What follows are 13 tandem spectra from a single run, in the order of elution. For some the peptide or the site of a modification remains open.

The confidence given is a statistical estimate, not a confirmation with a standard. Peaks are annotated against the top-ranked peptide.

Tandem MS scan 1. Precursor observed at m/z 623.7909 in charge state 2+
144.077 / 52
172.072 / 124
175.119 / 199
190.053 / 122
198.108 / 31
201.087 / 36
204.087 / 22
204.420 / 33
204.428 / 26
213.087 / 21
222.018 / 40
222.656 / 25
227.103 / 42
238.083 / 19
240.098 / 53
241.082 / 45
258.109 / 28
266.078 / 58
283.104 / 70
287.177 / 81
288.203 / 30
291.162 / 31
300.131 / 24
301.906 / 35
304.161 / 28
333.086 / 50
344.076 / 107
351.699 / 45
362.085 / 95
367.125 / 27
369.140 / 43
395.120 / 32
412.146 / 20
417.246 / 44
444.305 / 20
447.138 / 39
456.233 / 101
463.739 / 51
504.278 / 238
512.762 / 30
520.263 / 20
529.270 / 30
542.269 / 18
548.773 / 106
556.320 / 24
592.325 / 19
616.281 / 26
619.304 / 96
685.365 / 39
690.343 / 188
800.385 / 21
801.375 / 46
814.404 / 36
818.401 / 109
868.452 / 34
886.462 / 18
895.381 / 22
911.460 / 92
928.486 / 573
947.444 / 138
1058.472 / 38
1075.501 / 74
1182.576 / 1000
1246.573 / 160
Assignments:
175.119 y1
190.053 b1
287.177 y4^2
288.203 y2
351.699 y5^2
444.305 y3
456.233 y7-NH3^2
520.263 y8-H2O^2
529.270 y8^2
556.320 y4-NH3
685.365 y5-NH3
814.404 y6-NH3
895.381 b7-CH4SO
911.460 y7-NH3
928.486 y7
1246.573 precursor
Suggested sequence: [Acetyl]-M[Oxidation]EPEEERIR - good

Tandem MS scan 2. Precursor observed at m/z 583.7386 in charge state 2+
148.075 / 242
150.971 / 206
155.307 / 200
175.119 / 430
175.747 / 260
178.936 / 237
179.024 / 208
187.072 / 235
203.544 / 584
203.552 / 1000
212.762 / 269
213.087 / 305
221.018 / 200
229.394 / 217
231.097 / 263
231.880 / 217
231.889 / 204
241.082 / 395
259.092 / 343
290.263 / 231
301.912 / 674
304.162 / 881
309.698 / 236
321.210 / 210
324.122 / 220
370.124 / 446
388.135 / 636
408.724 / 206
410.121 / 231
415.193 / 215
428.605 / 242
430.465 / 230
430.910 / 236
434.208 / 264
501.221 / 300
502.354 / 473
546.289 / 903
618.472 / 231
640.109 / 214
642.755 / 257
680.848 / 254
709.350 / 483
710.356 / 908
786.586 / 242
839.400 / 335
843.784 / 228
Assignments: none
Suggested sequence: no peptide assigned

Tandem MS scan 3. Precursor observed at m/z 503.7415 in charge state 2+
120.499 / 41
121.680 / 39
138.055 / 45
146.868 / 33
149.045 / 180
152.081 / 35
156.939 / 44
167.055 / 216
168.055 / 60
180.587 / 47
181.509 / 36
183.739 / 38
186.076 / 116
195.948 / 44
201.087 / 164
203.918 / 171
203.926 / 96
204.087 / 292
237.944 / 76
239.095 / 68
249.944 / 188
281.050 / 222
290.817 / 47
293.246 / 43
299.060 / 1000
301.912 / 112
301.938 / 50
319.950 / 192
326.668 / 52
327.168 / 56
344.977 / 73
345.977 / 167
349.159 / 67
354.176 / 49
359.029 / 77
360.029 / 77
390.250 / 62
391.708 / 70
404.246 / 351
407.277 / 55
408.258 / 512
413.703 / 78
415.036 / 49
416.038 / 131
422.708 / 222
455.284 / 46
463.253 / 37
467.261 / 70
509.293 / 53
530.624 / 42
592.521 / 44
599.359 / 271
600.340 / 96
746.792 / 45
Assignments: none
Suggested sequence: not identified

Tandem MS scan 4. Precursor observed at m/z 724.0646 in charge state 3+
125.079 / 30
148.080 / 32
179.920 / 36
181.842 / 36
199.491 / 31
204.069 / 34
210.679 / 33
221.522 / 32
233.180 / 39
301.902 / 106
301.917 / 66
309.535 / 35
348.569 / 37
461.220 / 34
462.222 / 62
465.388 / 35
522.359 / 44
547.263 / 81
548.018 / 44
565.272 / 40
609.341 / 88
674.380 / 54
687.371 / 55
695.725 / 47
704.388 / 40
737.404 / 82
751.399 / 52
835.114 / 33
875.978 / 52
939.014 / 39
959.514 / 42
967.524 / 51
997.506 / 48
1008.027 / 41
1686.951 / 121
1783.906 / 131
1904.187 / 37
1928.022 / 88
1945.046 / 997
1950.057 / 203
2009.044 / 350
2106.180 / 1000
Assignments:
522.359 y2
687.371 b10^2
704.388 b4
751.399 b11^2
875.978 y13^2
1686.951 y13-CH4SO
Suggested sequence: [TMTpro]-DNGIRPSSLEQM[Oxidation]AK[TMTpro] - fair

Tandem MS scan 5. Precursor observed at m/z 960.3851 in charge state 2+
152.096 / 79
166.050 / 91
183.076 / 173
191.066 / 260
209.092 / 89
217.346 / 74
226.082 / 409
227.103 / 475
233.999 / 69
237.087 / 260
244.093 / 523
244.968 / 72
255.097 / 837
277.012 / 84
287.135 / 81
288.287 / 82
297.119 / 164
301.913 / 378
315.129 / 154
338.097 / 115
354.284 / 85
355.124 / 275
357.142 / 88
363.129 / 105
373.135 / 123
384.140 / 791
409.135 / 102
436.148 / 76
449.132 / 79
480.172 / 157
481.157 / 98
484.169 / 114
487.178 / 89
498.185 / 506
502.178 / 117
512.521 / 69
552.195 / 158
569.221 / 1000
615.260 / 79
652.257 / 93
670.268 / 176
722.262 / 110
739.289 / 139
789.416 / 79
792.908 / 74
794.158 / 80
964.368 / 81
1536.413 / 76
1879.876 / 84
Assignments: none
Suggested sequence: not identified

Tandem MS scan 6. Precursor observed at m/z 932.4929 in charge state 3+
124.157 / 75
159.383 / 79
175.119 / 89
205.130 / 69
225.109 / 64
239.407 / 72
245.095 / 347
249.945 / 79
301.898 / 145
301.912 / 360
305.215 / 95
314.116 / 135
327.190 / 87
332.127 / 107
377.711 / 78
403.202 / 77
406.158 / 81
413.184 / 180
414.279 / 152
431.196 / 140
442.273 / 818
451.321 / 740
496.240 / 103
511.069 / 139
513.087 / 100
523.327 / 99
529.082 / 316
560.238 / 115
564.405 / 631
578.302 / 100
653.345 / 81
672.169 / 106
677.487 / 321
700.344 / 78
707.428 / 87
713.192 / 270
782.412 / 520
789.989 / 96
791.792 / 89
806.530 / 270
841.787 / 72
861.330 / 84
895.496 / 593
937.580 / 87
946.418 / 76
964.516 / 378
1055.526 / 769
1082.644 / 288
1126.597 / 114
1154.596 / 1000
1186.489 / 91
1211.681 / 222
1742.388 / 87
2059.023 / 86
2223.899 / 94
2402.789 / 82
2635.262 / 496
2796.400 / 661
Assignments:
245.095 int. PM[Oxidation]
305.215 cleaved tag
314.116 int. PM[Oxidation]S-H2O
327.190 b3^2
332.127 int. PM[Oxidation]S
406.158 int. EFE
414.279 a1
431.196 int. VPM[Oxidation]S
442.273 b1
451.321 y1
560.238 int. PM[Oxidation]SVE
564.405 y2
677.487 y3
782.412 b4
806.530 y4
895.496 b5
1055.526 b6
1082.644 y6
1126.597 a7
1154.596 b7
1211.681 y7
Suggested sequence: [TMTpro]-HPNEIC[Carbamidomethyl]VPM[Oxidation]SVEFEELLK[TMTpro] - firm

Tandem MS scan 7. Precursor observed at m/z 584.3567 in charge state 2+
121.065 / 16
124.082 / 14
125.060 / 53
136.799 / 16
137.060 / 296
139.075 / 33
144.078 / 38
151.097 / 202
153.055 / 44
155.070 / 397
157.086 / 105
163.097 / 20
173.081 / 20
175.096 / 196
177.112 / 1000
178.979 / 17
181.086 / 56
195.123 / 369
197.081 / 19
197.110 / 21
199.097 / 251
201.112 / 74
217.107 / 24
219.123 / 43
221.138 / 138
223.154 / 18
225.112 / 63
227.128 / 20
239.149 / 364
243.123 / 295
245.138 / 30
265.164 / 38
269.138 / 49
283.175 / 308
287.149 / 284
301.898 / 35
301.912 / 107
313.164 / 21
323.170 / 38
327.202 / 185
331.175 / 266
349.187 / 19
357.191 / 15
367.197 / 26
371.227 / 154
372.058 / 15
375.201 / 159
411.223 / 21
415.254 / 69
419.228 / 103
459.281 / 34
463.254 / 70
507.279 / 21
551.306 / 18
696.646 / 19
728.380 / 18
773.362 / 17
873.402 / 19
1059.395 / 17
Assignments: none
Suggested sequence: no confident match

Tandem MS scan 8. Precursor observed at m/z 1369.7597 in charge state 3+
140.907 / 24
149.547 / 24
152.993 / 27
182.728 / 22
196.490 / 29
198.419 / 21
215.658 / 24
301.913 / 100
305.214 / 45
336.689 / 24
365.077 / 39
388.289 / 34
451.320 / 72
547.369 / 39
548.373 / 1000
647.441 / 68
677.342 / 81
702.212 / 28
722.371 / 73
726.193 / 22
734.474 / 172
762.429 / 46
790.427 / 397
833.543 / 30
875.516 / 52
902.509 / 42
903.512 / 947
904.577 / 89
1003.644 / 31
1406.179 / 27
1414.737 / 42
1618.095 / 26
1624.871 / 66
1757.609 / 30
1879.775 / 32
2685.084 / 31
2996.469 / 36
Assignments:
305.214 cleaved tag
451.320 y1
548.373 y2
647.441 y3
677.342 b4
734.474 y4
762.429 a5
790.427 b5
833.543 y5
875.516 a6
903.512 b6
904.577 y6
1003.644 y7
1414.737 b11
1624.871 b13
Suggested sequence: [TMTpro]-GGEELLPPESTPIPANLSQNLEAAAATQVAVSVPK[TMTpro] - good

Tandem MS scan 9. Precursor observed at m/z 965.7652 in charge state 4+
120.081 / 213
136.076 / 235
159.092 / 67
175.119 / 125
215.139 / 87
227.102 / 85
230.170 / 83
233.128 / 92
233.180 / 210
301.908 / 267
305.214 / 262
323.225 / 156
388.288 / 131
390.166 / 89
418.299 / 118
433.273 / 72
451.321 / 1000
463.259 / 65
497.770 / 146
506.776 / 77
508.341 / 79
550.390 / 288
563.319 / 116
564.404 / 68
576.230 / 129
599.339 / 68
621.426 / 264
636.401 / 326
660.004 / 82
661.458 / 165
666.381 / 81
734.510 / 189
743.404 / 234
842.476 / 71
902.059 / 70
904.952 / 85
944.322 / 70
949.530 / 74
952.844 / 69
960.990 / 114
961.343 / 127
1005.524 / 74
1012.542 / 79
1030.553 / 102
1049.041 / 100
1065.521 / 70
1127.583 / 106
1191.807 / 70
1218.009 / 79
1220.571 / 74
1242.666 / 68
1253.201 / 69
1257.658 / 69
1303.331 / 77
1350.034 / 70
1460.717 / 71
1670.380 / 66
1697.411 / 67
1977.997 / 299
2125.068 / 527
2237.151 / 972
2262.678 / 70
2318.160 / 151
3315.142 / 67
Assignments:
120.081 imm F
136.076 imm Y
305.214 cleaved tag
390.166 int. PYE
451.321 y1
550.390 y2
576.230 int. PYEAD
621.426 y3
660.004 b14^3
666.381 b3
734.510 y4
960.990 b13^2
1977.997 b14
2125.068 b15
2318.160 b17-NH3
Suggested sequence: [TMTpro]-FVDESHNLREEFIGFLPYEADAEILAVK[TMTpro] - good

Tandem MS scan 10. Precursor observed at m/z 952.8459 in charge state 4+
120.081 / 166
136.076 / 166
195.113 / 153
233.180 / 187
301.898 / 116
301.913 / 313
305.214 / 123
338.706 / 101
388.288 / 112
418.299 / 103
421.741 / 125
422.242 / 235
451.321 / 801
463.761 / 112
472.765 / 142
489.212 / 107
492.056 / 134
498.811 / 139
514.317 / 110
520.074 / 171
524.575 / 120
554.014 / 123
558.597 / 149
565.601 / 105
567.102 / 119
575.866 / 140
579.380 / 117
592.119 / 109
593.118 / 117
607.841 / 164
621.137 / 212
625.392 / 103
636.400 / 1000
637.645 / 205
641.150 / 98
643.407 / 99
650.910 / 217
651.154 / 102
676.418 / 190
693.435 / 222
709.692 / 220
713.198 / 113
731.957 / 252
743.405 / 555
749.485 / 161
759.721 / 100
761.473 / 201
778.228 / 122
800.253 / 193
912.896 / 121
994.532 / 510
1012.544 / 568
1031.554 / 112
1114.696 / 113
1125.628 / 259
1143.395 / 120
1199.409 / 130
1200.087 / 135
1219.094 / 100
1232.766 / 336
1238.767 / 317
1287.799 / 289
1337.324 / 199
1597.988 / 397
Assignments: none
Suggested sequence: unidentified

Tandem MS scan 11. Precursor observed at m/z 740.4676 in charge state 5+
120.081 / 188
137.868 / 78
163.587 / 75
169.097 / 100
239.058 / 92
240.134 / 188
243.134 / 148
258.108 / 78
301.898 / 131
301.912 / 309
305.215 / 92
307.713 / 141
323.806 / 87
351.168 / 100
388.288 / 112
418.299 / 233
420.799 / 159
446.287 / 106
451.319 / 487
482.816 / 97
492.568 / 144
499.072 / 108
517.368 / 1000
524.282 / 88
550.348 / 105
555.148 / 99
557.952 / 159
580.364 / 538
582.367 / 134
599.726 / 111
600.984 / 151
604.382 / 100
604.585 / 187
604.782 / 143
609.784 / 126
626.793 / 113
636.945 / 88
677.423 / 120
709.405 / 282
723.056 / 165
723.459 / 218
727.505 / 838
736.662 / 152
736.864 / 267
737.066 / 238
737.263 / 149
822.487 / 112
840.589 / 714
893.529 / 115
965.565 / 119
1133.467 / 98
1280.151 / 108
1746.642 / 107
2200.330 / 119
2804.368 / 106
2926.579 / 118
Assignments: none
Suggested sequence: unassigned

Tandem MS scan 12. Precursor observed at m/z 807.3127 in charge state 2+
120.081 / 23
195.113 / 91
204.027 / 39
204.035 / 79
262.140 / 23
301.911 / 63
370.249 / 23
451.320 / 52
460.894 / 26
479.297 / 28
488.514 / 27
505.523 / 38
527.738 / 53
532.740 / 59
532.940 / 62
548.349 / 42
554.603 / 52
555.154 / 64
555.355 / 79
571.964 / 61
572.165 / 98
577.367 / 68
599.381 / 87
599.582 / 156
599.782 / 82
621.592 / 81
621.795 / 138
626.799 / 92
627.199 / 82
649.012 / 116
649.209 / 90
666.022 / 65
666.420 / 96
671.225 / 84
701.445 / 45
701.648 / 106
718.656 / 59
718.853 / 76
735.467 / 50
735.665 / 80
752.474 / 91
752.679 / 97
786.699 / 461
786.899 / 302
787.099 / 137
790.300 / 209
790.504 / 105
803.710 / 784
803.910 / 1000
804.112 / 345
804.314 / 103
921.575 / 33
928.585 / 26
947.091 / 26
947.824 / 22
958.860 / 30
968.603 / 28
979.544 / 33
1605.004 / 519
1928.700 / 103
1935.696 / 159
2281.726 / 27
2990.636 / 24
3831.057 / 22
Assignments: none
Suggested sequence: unknown

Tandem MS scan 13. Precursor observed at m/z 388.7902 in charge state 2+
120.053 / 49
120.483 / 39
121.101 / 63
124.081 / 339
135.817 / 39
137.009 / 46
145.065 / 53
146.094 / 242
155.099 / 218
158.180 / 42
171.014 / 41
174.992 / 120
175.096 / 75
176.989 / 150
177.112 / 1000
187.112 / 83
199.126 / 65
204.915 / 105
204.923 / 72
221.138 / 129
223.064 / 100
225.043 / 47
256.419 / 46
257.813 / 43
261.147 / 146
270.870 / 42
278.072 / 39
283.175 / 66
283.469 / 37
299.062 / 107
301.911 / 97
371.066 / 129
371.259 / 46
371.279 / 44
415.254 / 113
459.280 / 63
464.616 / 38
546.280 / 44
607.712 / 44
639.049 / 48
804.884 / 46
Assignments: none
Suggested sequence: none found

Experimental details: Sample details: organism: Homo sapiens; strain: H1299; material: cells. enzyme=trypsin. Mass spectrometer: Q Exactive HF-X.